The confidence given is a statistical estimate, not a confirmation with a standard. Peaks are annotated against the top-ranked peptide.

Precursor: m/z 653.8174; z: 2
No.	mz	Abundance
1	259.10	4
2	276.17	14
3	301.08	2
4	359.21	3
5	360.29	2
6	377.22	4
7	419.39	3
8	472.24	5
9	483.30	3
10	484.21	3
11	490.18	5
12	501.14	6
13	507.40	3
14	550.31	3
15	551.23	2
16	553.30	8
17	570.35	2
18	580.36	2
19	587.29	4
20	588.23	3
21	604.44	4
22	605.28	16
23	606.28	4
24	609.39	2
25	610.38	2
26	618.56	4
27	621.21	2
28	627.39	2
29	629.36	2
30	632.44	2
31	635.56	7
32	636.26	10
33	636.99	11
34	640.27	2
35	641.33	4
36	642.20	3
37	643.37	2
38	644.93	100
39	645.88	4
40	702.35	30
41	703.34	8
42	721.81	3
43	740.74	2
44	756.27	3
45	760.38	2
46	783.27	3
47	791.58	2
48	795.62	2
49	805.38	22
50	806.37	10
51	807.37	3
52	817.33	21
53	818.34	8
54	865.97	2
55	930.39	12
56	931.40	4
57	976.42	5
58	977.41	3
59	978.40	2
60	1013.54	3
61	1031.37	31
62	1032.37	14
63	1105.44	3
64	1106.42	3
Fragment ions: 930.39 y8 | 1031.37 y9 +T | 276.17 b2 +FQ | 377.22 b3 +T | 1013.54 y9-H2O | 259.10 b2-NH3 | 359.21 b3-H2O | 605.28 y5 or b5 | 702.35 y6 or b6 | 817.33 y7 or b7 | 644.93 precursor-H2O^2 | 931.40 y8 isotope | 1032.37 y9 isotope
Ranked matches:
- FQTLDPDSVER (secure)
Mods: none
Molecular formula: C56H87N15O21
Precursor mass error: +0.1 ppm
Share of listed intensity explained: 55%
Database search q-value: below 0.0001
Species: Magallana gigas
Order taken from the database: F1-Q2, L4-R11

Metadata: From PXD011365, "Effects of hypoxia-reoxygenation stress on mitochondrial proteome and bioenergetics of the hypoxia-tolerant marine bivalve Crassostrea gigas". The sample was sourced from Magallana gigas. Digestion was done with trypsin. Fragments were measured at unit resolution, so match them within 0.5 m/z.